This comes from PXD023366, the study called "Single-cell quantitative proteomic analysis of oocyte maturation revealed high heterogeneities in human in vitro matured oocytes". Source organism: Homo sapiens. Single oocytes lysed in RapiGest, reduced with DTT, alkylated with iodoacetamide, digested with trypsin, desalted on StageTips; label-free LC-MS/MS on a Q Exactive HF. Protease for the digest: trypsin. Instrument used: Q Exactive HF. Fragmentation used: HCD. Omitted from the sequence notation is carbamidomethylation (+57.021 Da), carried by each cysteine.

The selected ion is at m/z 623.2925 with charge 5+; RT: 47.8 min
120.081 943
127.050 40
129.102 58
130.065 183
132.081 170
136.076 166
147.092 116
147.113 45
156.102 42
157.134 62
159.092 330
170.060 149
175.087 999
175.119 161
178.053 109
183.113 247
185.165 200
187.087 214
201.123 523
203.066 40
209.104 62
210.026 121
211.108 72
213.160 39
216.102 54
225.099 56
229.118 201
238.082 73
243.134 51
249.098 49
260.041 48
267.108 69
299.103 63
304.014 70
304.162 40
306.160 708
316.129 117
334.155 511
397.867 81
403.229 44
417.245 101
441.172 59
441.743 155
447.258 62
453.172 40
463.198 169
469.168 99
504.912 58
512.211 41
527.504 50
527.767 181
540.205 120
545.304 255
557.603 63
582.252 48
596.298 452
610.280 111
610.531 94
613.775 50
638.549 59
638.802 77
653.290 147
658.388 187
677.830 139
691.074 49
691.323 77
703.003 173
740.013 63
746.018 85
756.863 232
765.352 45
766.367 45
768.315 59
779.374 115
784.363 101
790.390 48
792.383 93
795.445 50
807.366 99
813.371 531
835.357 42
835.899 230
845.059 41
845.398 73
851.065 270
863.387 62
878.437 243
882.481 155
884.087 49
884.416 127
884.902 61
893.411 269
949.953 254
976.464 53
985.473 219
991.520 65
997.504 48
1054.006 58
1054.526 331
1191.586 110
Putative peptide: FWEVISDEHAIDSAGTYHGDSHLQLER - very high, 99%
PTMs: none; Chemical formula: C137H198N38O46; Mass error: -2.0 ppm; Matched intensity: 68%; Backbone bonds with an ion: 24 of 26; Precursor neutral mass: 3111.426 Da; Stretches of unproven order: F1-W2, G15-T16
Matched peaks:
Imm-F: 120.08
a2: 306.16
y22^3+: 813.37
int IS: 201.12
b2: 334.16
y10^2+: 596.30
y9: 1054.53
Imm-W: 159.09
y23^3+: 851.07
y16^2+: 893.41
y4: 545.30
y17^2+: 949.95
int IS-H2O: 183.11
y13^2+: 756.86
y15^2+: 835.90
y18^2+: 985.47
int EV: 229.12
int VI-CO: 185.17
y5: 658.39
y9^2+: 527.77
y19^3+: 703.00
b3: 463.20
Imm-Y: 136.08
y1: 175.12
y7^2+: 441.74
y7: 882.48
y11^2+: 677.83
y24^3+ isotope: 884.42
int WE: 316.13
y10: 1191.59
y21^3+: 784.36
y3: 417.25
int SDEH: 469.17
y14^2+: 792.38
y20^3+: 746.02
y10^3+: 397.87
int EV-H2O: 211.11
int EH: 267.11
y15^3+: 557.60
int HA: 209.10
y16-NH3^2+: 884.90
y13^3+: 504.91
y19^2+: 1054.01
int SH: 225.10
y18-H2O^2+: 976.46
int LE: 243.13
y6: 795.45
int EH-H2O: 249.10
y24^3+: 884.09
y8: 997.50
b13^2+: 765.35
y2: 304.16
int DEHA: 453.17
int SD: 203.07
int VI: 213.16